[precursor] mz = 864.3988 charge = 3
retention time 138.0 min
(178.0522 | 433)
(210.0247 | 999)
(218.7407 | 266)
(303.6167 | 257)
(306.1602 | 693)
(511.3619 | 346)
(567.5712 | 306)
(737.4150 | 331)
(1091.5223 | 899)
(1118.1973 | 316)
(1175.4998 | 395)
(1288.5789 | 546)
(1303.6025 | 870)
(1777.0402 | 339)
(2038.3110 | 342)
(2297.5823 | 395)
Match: AMAEERDWWLPDPMLEVTDMR (prob. 60%); something unlisted (prob. 40%)
Fragment assignments: 306.16: y2, 1091.52: y9, 1175.50: b9, 1288.58: b10, 1303.60: y11

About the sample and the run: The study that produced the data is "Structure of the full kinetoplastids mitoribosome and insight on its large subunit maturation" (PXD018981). The study covers Leishmania tarentolae and Trypanosoma cruzi cruzi. Proteolysis: trypsin. Instrument = Q Exactive; fragmentation = HCD.